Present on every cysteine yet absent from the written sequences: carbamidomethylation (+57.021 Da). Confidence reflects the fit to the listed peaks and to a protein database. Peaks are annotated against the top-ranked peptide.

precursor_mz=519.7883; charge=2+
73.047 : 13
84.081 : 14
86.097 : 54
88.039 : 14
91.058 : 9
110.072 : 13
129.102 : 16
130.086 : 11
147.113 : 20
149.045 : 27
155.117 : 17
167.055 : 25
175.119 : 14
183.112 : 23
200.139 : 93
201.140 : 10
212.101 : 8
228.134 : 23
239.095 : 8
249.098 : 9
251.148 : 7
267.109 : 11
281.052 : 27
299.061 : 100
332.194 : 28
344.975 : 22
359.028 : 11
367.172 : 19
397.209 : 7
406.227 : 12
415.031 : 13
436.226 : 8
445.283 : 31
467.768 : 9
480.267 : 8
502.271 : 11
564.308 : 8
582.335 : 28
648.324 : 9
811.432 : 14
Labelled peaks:
147.113: y_1
332.194: y_4
445.283: y_5
582.335: y_6
811.432: y_8
406.227: y_8^2+
228.134: b_2
129.102: y_1-18
130.086: y_1-17
200.139: a_2
251.148: HI internal
367.172: TQH internal
84.081: Imm-K-17
86.097: Imm-L/I
110.072: Imm-H
201.140: a_2 M+1
Assignment: NLTQHIGGAK 0.99
PTMs: none
Chemical formula: C44H75N15O14
Explained intensity: 49%
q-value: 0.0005
Protein: Tryptophan synthase beta chain (trpB, Q04IY9)
Protein's organism: Streptococcus pneumoniae
Precursor neutral mass: 1037.562 Da
Residues the ladder does not order: N1-L2, T3-Q4, G7-A9

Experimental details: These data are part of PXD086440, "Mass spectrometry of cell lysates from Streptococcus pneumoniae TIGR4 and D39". The study's record names Streptococcus pneumoniae TIGR4 and Streptococcus pneumoniae D39. Cell lysates of Streptococcus pneumoniae strains TIGR4, a TIGR4 prp deletion mutant and D39 were fractionated by size-exclusion chromatography to identify an unknown protease. Protein bands from SDS-PAGE of the collected fractions were excised and identified by LC-MS/MS. Filtered lysates separated on Superdex 75 SEC; fractions 4-5 concentrated (10 kDa cutoff), run on 12% SDS-PAGE, Coomassie-stained bands excised and trypsin-digested; LC-MS/MS on Q Exactive HF. Proteolysis: trypsin. Run on Q Exactive HF.